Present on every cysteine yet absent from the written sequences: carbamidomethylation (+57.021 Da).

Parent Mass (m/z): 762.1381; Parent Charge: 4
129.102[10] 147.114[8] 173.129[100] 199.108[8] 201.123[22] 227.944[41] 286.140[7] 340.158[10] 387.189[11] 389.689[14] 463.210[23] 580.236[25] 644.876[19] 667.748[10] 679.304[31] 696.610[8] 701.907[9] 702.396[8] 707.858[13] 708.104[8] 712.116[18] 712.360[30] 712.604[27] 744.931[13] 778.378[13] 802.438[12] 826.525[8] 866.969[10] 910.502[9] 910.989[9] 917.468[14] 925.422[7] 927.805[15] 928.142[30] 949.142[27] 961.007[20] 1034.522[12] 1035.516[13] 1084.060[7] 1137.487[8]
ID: SLPESEHVVM[Oxidation]TSEDSITTIM[Oxidation]LNRPAKK
Confidence: 0.90
Chemical formula: C128H217N35O46S2; Calculated mass: 3044.5158 Da; Mass error: +2.4 ppm; Share of listed intensity explained: 47%; Cleavages seen: 10 of 26; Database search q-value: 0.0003; Taxon: Heterocephalus glaber; Measured neutral mass: 3044.523 Da
Fragment assignments:
173.129,a2+
679.304,internal-PESEHV
949.142,y25+++
580.236,internal-PESEH
201.123,b2+
961.007,y17++
644.876,y11++
744.931,y13++
802.438,y14++
1034.522,y18++
129.102,y1-H2O+
866.969,y15++
147.114,y1+
826.525,y7+
1084.060,y19++

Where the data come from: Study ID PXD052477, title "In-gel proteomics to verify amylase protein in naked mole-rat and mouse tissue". The study covers Mus musculus and Heterocephalus glaber. Recorded for this sample: extract: in-gel tryptic digest. Protease used: trypsin. Acquired on Orbitrap Exploris 480 with HCD.